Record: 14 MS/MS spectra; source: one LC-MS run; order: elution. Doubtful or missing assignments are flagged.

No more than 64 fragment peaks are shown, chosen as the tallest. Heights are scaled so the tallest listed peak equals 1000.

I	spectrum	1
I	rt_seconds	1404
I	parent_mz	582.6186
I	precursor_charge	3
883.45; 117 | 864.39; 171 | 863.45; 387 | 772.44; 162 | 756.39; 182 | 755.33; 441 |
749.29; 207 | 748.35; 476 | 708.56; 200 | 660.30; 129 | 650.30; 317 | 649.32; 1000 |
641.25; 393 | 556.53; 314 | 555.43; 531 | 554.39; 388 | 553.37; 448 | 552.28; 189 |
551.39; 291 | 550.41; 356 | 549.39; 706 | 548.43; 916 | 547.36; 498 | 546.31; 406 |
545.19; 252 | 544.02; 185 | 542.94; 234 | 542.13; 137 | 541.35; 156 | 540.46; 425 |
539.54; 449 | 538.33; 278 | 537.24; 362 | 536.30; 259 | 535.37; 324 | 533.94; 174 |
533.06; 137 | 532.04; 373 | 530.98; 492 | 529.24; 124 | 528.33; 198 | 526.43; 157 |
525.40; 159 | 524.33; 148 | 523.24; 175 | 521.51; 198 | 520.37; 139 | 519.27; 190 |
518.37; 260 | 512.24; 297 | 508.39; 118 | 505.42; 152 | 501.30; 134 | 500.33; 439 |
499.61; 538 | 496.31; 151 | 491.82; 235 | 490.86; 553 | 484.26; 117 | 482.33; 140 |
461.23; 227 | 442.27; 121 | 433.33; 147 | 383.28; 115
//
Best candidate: [+26.0157]-RAEEENKDVSTTANR [80%]
Assigned peaks: 383.28 b3+, 442.27 b7++, 461.23 y4+, 484.26 a4+, 496.31 y9++, 499.61 b8++, 512.24 b4+, 553.37 y10++, 641.25 b5+, 649.32 y6+, 650.30 y6+ isotope, 748.35 y7+, 749.29 y7+ isotope, 755.33 b6+, 756.39 b6+ isotope, 863.45 y8+, 864.39 y8+ isotope, 883.45 b7+

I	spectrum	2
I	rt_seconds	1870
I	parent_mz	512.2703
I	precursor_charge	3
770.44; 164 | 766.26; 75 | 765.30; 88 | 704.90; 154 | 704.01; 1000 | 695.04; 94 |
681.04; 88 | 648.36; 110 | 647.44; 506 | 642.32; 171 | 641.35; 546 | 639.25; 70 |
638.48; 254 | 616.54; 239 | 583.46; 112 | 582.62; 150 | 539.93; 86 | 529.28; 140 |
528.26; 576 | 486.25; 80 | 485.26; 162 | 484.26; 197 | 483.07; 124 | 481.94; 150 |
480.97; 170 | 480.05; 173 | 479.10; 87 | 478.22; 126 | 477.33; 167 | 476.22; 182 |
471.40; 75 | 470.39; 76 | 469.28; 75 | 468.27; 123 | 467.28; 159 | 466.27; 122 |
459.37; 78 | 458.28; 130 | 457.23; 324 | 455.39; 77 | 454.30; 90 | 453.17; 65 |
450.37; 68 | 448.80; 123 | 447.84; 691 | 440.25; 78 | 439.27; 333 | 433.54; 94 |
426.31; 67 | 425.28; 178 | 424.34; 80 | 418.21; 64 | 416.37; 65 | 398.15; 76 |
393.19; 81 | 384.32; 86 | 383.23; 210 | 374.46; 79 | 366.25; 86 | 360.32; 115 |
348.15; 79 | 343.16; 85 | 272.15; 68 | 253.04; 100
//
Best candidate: KLEAAS[+27.9949]HELANAPR [80%]
Assigned peaks: 272.15 y2+, 343.16 y3+, 447.84 b8++, 454.30 y8++ or b13+++, 457.23 y4+, 458.28 y4+ isotope, 528.26 y5+, 529.28 y5+ isotope, 539.93 b10++, 641.35 y6+, 642.32 y6+ isotope, 647.44 y12++, 681.04 b13++, 704.01 y13++, 765.30 b7+, 770.44 y7+

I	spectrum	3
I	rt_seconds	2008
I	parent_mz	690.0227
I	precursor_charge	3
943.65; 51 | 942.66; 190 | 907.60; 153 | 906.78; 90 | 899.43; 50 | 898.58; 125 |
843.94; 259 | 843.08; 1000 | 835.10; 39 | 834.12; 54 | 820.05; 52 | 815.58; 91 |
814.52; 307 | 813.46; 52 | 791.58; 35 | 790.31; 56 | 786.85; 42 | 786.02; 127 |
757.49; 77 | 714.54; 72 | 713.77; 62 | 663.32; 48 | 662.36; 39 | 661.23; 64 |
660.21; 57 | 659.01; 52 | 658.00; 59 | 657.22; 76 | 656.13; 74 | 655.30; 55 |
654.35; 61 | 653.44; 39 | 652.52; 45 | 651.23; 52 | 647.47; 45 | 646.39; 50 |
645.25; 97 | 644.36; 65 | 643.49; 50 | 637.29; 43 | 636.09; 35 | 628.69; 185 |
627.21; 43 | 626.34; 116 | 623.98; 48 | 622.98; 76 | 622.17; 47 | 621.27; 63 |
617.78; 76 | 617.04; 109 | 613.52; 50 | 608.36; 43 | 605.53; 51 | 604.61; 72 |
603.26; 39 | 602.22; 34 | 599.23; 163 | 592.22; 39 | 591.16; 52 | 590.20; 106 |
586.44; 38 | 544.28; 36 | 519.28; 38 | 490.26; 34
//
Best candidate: LAAQGGGSGGAANS[+27.9949]KPLLSGGNR [80%]
Assigned peaks: 490.26 y5+, 603.26 y6+, 628.69 b15++ or y21+++, 786.02 y17++, 813.46 y8+, 814.52 y18++, 843.08 y19++, 906.78 y20++, 942.66 y21++

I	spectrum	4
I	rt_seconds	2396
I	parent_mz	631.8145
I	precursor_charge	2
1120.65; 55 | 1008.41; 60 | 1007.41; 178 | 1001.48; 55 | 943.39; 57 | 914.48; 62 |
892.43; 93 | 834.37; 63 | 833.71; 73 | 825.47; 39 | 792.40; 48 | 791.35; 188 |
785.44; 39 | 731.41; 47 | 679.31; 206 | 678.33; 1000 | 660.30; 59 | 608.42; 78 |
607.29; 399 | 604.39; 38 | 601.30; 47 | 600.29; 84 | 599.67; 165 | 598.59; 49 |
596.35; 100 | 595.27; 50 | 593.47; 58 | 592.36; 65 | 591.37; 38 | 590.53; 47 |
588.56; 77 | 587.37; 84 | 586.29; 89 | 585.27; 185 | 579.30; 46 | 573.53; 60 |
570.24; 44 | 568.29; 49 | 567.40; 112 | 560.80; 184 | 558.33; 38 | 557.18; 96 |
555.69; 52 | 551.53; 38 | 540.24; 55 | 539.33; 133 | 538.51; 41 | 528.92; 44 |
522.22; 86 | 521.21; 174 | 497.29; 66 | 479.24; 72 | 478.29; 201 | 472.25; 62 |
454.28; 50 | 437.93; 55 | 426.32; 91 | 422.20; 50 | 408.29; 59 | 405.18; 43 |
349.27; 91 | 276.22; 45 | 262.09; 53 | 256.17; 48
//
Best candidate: AALS[+27.9949]TIAEESSR [85%]
Protein: Flagellar attachment zone protein 1 conserved domain-containing protein (TCDM_05004, V5AZQ0)
Species: Trypanosoma cruzi
Order not shown by the fragments: S11-R12
Assigned peaks: 256.17 b3+, 262.09 y2+, 349.27 y3+, 454.28 b5-H2O+, 472.25 b5+, 478.29 y4+, 479.24 y4+ isotope, 560.80 y10++, 567.40 b6-H2O+, 568.29 b6-H2O+ isotope, 585.27 b6+, 586.29 b6+ isotope, 596.35 y11++, 607.29 y5+, 608.42 y5+ isotope, 660.30 y6-H2O+, 678.33 y6+, 679.31 y6+ isotope, 785.44 b8+, 791.35 y7+, 792.40 y7+ isotope, 892.43 y8+, 914.48 b9+, 1001.48 b10+, 1007.41 y9+, 1008.41 y9+ isotope, 1120.65 y10+

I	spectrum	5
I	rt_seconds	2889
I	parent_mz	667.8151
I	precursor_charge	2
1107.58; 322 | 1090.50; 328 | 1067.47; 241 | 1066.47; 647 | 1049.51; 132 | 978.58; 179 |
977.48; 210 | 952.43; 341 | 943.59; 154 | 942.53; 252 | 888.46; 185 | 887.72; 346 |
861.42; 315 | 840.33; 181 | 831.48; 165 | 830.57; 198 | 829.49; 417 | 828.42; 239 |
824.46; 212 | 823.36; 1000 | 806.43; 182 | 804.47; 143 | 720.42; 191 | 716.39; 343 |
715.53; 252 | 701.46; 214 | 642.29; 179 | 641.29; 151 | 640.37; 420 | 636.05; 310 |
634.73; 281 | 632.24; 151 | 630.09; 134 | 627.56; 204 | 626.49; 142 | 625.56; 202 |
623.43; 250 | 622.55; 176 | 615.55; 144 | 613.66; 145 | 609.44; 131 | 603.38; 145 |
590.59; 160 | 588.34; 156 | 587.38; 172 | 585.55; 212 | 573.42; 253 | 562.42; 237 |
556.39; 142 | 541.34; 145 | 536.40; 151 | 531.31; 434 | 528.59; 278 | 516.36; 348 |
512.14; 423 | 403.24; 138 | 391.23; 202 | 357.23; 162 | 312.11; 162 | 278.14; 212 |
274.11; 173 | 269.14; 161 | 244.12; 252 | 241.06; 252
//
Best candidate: [+26.0157]-ELNEYEQEVR [85%]
Protein: C2 domain-containing protein (TCDM_11424, V5B4V3)
Species: Trypanosoma cruzi
Order not shown by the fragments: E1-L2, Y5-E6, V9-R10
Assigned peaks: 241.06 a2+, 269.14 b2+, 274.11 y2+, 403.24 y3+, 512.14 b4+, 531.31 y4+, 642.29 y5-H2O+, 804.47 b6+, 823.36 y6+, 824.46 y6+ isotope, 952.43 y7+, 1066.47 y8+, 1067.47 y8+ isotope

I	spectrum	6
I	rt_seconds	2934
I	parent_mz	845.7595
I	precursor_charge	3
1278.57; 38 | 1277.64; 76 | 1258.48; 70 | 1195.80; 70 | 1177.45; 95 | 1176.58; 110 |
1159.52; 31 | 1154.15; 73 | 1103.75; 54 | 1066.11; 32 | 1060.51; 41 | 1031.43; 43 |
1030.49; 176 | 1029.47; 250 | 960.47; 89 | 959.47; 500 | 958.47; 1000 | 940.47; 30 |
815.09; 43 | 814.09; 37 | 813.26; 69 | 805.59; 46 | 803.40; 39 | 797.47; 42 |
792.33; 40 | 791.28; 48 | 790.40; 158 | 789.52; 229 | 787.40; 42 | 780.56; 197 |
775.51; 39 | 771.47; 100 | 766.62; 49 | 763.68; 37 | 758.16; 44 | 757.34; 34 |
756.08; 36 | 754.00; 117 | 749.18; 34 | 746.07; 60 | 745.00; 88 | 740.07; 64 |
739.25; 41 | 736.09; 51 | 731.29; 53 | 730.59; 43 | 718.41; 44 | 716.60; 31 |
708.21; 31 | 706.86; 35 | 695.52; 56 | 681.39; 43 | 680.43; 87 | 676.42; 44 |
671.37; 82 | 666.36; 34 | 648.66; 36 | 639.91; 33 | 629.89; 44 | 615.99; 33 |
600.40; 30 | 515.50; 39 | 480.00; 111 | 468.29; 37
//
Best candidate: VETGT[+27.9949]M[+15.9949]KPGDVVTFAPANVTTEVK [55%] / VET[+27.9949]GTM[+15.9949]KPGDVVTFAPANVTTEVK [20%] / [+27.9949]-VETGTM[+15.9949]KPGDVVTFAPANVTTEVK [10%]
Protein: Elongation factor 1-alpha (Ef-1-alpha) (TCDM_04654, V5DGZ5)
Species: Trypanosoma cruzi
Assigned peaks under the best match: 480.00 y9++, 629.89 b12++, 671.37 b13-H2O++, 676.42 y6+, 680.43 b13++, 745.00 b14-H2O++, 754.00 b14++, 780.56 b15-H2O++, 789.52 b15++, 790.40 y7+, 940.47 y9-H2O+, 958.47 y9+, 959.47 y9+ isotope, 1029.47 y10+, 1060.51 b10+, 1154.15 y22++, 1176.58 y11+, 1177.45 y11+ isotope, 1258.48 b12+, 1277.64 y12+, 1278.57 y12+ isotope

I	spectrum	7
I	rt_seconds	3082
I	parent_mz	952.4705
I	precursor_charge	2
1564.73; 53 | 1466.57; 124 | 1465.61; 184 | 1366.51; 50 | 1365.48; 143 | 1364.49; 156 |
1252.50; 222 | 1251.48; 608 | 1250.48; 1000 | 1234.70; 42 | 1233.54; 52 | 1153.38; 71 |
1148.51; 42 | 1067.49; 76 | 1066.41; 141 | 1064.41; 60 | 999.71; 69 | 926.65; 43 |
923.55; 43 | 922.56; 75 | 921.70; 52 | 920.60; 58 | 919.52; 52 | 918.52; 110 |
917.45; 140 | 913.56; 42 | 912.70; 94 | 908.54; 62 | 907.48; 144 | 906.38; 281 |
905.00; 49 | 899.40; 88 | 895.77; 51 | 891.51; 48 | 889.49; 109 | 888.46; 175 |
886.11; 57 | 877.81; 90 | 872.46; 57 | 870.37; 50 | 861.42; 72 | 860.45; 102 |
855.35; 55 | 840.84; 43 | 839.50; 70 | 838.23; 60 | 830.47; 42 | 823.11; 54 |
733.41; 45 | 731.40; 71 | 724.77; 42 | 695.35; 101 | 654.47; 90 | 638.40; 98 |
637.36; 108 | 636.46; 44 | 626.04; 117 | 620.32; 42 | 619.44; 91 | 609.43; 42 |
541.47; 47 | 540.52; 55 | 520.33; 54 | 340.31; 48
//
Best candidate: LLIVTNPSNPC[+57.0215]GSNFS[+27.9949]R [45%] / LLIVTNPSNPC[+57.0215]GS[+27.9949]NFSR [45%]
Assigned peaks under the best match: 340.31 b3+, 540.52 b5+, 626.04 y11++, 636.46 b6-H2O+, 637.36 b6-NH3+, 654.47 b6+, 695.35 y6+, 733.41 b7-H2O+, 838.23 y7-NH3+, 839.50 y15++, 855.35 y7+, 1066.41 y9+, 1067.49 y9+ isotope, 1153.38 y10+, 1233.54 y11-NH3+, 1234.70 y11-NH3+ isotope, 1250.48 y11+, 1251.48 y11+ isotope, 1364.49 y12+, 1365.48 y12+ isotope, 1465.61 y13+, 1466.57 y13+ isotope, 1564.73 y14+

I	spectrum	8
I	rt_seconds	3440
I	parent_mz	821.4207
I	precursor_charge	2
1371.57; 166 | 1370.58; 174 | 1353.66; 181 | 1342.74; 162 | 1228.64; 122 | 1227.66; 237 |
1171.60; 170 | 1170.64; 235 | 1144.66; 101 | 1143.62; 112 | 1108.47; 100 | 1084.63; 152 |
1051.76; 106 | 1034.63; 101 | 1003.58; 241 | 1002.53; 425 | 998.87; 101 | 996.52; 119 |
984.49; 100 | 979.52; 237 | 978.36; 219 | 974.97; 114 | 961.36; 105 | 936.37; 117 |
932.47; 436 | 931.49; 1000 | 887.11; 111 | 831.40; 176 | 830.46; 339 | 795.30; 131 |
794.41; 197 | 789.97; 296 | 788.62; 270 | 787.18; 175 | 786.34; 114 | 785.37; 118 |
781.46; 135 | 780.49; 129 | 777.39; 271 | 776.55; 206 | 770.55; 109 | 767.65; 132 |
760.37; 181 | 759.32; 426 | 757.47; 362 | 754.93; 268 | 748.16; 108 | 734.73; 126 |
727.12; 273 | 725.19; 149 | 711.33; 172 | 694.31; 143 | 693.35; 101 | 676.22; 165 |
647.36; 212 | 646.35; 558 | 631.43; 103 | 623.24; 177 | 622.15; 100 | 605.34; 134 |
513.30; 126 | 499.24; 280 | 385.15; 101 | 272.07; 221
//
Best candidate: GNQN[+0.9840]GPAATALFNIPR [90%]
Protein: Flagellum-adhesion glycoprotein (TCDM_03244, V5BP43)
Species: Trypanosoma cruzi
Order not shown by the fragments: G1-Q3, P6-A7, P15-R16
Assigned peaks: 272.07 a3+ or y2+, 385.15 y3+, 499.24 y4+, 622.15 b7-H2O+, 623.24 b7-NH3+, 646.35 y5+, 647.36 y5+ isotope, 693.35 b8-H2O+, 694.31 b8-NH3+, 711.33 b8+, 759.32 y6+, 760.37 y6+ isotope, 830.46 y7+, 831.40 y7+ isotope, 931.49 y8+, 932.47 y8+ isotope, 978.36 b11-H2O+, 984.49 y9-H2O+, 996.52 b11+, 1002.53 y9+, 1003.58 y9+ isotope, 1143.62 b12+, 1144.66 b12+ isotope, 1170.64 y11+, 1171.60 y11+ isotope, 1227.66 y12+, 1228.64 y12+ isotope, 1342.74 y13+, 1353.66 b14-NH3+, 1370.58 b14+, 1371.57 b14+ isotope

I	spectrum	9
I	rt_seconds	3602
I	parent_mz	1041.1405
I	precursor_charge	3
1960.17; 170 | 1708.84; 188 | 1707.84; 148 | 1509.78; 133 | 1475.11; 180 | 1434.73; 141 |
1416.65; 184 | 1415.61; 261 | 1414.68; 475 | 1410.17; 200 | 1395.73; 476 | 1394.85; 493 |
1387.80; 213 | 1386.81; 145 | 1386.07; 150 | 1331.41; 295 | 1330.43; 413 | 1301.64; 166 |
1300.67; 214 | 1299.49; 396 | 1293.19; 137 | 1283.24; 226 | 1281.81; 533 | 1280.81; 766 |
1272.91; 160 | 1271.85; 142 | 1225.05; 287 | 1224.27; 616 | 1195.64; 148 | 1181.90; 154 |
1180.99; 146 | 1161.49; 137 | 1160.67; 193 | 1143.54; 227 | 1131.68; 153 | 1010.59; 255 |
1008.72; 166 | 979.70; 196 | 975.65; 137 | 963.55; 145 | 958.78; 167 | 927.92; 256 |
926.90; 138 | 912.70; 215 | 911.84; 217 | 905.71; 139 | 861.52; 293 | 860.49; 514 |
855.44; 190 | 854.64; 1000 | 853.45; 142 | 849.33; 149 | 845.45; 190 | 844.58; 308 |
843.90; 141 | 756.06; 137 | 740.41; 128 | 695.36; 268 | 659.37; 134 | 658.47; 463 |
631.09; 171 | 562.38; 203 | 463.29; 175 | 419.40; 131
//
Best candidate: FWEVISDEHGVDPTGT[+27.9949]YQGDSDLQLER [50%] / FWEVISDEHGVDPT[+27.9949]GTYQGDSDLQLER [35%]
Assigned peaks under the best match: 463.29 b3+, 562.38 b4+, 658.47 y5+, 659.37 y5+ isotope, 854.64 y15++, 860.49 y7+, 861.52 y7+ isotope, 911.84 y16++, 975.65 y8+, 1131.68 b20++, 1143.54 b9+, 1160.67 y10+, 1161.49 y10+ isotope, 1180.99 y21++, 1224.27 y22++, 1271.85 y23-H2O++, 1280.81 y23++, 1299.49 b11+, 1300.67 b11+ isotope, 1330.43 y24++, 1394.85 y25++, 1414.68 b12+, 1415.61 b12+ isotope, 1434.73 y12-H2O+, 1509.78 y13+, 1707.84 y15+, 1708.84 y15+ isotope

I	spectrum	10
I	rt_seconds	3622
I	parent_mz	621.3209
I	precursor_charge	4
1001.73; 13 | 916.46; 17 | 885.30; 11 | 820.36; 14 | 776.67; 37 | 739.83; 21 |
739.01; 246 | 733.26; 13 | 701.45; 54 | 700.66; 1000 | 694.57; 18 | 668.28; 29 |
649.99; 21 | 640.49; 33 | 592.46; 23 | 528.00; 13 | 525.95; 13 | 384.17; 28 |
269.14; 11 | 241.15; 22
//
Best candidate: [+42.0106]-LLDPPLHEFVPHEDAAQAELAK [35%]
Assigned peaks: 269.14 b2+, 384.17 b3+, 640.49 y12++, 668.28 y18+++, 700.66 y19+++, 739.01 y20+++, 776.67 y21+++, 916.46 y9+

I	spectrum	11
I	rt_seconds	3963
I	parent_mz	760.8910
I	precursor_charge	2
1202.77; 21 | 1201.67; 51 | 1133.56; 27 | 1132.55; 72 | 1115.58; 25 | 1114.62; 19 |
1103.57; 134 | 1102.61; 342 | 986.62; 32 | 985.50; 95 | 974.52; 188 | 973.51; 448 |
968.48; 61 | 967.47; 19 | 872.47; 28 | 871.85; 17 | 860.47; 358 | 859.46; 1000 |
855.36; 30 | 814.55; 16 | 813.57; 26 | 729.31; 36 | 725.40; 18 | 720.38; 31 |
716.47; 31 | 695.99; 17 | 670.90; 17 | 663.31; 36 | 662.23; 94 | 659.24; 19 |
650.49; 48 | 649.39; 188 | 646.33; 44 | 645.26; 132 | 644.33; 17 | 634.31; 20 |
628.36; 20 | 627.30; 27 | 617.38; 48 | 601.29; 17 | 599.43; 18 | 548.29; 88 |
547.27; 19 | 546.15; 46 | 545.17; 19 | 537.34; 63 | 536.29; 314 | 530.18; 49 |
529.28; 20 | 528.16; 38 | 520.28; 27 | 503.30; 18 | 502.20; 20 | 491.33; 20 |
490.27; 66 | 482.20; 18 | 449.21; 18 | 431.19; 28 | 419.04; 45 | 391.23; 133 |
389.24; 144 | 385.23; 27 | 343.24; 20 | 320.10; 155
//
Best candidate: FGDVENPLLFS[+27.9949]VR [85%]
Protein: pyruvate, phosphate dikinase (TCDM_00696, V5BBD4)
Species: Trypanosoma cruzi
Order not shown by the fragments: F1-D3, P7-L8, S11-R13
Assigned peaks: 320.10 b3+, 389.24 y3+, 391.23 a4+, 419.04 b4+, 520.28 a5+, 530.18 b5-H2O+, 536.29 y4+, 537.34 y4+ isotope, 548.29 b5+, 634.31 a6+, 645.26 b6-NH3+, 646.33 b6-NH3+ isotope, 649.39 y5+, 650.49 y5+ isotope, 662.23 b6+, 663.31 b6+ isotope, 855.36 b8-NH3+, 859.46 y7+, 860.47 y7+ isotope, 872.47 b8+, 968.48 b9-NH3+, 973.51 y8+, 974.52 y8+ isotope, 985.50 b9+, 986.62 b9+ isotope, 1102.61 y9+, 1103.57 y9+ isotope, 1115.58 b10-NH3+, 1132.55 b10+, 1133.56 b10+ isotope, 1201.67 y10+, 1202.77 y10+ isotope

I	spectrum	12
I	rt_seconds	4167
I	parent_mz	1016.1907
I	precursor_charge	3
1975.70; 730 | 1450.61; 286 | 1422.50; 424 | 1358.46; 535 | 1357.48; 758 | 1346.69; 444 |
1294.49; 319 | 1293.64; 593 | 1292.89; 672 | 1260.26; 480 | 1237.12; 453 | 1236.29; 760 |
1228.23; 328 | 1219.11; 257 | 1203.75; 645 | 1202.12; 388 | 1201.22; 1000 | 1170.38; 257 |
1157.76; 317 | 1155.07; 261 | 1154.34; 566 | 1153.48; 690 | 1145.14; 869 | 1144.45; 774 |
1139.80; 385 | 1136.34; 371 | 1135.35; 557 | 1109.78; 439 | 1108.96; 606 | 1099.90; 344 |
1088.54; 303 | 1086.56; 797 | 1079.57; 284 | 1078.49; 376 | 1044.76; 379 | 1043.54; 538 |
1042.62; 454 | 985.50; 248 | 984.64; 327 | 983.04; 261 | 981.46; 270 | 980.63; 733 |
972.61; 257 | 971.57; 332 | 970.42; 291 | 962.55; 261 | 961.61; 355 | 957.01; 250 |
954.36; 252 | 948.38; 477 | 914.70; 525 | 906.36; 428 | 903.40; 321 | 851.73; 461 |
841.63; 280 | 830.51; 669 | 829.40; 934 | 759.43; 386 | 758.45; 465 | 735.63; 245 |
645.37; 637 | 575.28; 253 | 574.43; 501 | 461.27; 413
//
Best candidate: AMPNLLVFRPSDQ[+0.9840]TETSAAWALALENAK via the M+1 peak [40%] / AMPNLLVFRPSDQTETSAAWALALENAK via the M+2 peak [30%] / AMPN[+0.9840]LLVFRPSDQTETSAAWALALENAK via the M+1 peak [20%]
Protein: Transketolase (TCDM_07253, V5BF33)
Species: Trypanosoma cruzi
Assigned peaks under the best match: 461.27 y4+, 574.43 y5+, 575.28 y5+ isotope, 645.37 y6+, 735.63 b13++, 758.45 y7+, 829.40 y8+, 954.36 y18++, 980.63 b18++, 1042.62 b9+, 1086.56 y10+, 1108.96 b20++, 1144.45 b21++, 1157.76 y11+, 1201.22 b22++, 1203.75 y22++, 1260.26 y23++, 1293.64 b24++, 1422.50 y26++, 1450.61 b27++

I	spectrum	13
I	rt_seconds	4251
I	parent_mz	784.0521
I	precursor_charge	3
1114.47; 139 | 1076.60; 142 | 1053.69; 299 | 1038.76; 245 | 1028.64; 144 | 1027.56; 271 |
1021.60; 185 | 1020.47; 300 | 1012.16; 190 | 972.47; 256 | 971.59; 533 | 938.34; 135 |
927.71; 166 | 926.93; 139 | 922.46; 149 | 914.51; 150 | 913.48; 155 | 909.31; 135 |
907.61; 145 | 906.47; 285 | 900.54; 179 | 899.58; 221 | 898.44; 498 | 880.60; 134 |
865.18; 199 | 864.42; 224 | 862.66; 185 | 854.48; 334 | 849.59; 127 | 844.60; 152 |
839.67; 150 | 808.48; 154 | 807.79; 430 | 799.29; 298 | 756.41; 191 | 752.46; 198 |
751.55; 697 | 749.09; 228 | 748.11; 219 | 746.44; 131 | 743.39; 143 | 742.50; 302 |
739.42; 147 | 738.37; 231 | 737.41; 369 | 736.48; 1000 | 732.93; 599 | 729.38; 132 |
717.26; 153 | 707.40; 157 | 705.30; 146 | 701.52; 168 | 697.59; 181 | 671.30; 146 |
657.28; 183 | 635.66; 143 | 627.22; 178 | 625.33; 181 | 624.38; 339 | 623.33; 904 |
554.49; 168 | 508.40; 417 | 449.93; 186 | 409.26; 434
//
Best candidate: [+42.0106]-LTAGLEDGVESSENGLLDVYAR [75%]
Assigned peaks: 409.26 y3+, 508.40 y4+, 623.33 y5+, 624.38 y5+ isotope, 627.22 b6+, 736.48 y6+, 737.41 y6+ isotope, 742.50 b7+ or b15-H2O++, 751.55 b15++, 807.79 b16++, 849.59 y7+, 862.66 y16++, 864.42 b17++, 898.44 b9+, 899.58 b9+ isotope, 906.47 y8+, 907.61 y8+ isotope, 926.93 y17++, 971.59 b19++, 1012.16 y19++, 1020.47 y9+, 1021.60 y9+ isotope, 1027.56 b10+, 1028.64 b10+ isotope, 1114.47 b11+

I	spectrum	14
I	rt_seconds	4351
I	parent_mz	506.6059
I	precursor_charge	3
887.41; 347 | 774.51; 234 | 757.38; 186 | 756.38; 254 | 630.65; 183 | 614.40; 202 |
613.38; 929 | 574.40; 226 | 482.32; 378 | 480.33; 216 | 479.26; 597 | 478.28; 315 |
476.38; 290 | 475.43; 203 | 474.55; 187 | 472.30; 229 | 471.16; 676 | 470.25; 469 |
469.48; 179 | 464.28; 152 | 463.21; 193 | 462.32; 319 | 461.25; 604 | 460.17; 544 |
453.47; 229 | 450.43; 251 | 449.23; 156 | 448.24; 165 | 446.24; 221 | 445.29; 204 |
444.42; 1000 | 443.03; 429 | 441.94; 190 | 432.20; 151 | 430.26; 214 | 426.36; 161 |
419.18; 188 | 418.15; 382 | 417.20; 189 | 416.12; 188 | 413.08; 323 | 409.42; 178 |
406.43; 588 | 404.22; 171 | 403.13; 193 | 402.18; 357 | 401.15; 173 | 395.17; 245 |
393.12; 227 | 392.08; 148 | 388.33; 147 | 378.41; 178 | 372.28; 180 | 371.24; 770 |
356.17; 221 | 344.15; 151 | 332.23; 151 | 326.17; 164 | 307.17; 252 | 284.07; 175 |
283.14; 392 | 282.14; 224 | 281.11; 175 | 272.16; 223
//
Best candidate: [+26.0157]-VDYIVGTMIEVPR [30%]
Assigned peaks: 272.16 y2+, 371.24 y3+, 372.28 y3+ isotope, 444.42 b8-H2O++, 453.47 b8++, 574.40 b10++, 613.38 y5+, 614.40 y5+ isotope, 774.51 b7+

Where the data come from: Sample origin: Trypanosoma cruzi Dm28c. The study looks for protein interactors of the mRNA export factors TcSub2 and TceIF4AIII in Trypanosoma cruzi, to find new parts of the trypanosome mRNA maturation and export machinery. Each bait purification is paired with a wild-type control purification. Sample details: strain: Dm28c; genotype: wild type. The peptides come from proteins digested with trypsin. These spectra were measured on LTQ Orbitrap XL ETD. The fragment scans are low resolution (about ±0.5 m/z).